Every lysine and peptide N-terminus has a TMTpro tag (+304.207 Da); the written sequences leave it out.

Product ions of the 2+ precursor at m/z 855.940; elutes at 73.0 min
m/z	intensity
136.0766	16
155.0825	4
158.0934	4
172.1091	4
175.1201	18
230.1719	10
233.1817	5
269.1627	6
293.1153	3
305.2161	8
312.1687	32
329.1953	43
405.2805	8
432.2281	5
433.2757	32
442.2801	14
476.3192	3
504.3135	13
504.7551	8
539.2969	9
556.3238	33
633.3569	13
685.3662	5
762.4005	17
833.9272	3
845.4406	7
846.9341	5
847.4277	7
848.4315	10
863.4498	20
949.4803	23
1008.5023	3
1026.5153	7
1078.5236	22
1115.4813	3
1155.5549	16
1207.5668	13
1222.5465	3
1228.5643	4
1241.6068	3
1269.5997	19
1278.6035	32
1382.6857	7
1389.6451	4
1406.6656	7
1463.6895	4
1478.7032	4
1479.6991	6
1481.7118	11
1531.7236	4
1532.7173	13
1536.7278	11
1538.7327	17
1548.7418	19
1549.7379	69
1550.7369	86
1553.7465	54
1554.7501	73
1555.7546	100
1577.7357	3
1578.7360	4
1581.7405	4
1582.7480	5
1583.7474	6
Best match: QAEETYENIPGR
Assignment confidence: near certain
Close rivals: none in contention
Modifications: only the fixed ones | Molecular formula: C67[13C]7H116N18[15N]2O26 | Monoisotopic mass: 1709.8545 Da | Matched intensity: 46% | Backbone bonds with an ion: 10 of 11 | Protein: Importin-5 (Ipo5, Q8BKC5) | Position in protein: 28-39 | Order not shown by the fragments: P10-G11
What each peak is: 136.08 imm(Y), 155.08 internal PG, 158.09 y1-NH3+, 175.12 y1+, 293.12 internal YE, 305.22 intact tag, 312.17 y3-NH3+, 329.20 y3+, 405.28 a1+, 433.28 b1+, 442.28 y4+, 476.32 a2+, 504.31 b2+, 539.30 y5-NH3+, 556.32 y5+, 633.36 b3+, 685.37 y6+, 762.40 b4+, 845.44 b5-H2O+, 846.93 parent-H2O++, 847.43 parent-NH3++, 848.43 y7+, 863.45 b5+, 949.48 y8+, 1008.50 b6-H2O+, 1026.52 b6+, 1078.52 y9+, 1155.55 b7+, 1207.57 y10+, 1241.61 a8+, 1269.60 b8+, 1278.60 y11+, 1382.69 b9+

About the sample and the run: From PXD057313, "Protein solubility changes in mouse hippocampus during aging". The sample was obtained from Mus musculus. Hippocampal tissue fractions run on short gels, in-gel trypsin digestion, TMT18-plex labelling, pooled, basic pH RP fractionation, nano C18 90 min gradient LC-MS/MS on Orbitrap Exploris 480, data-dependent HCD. Experimental condition: run type: fraction series; material: hippocampus; fraction: 15. Peptides were produced with trypsin as the protease. Spectra were acquired by HCD fragmentation; the instrument was Orbitrap Exploris 480.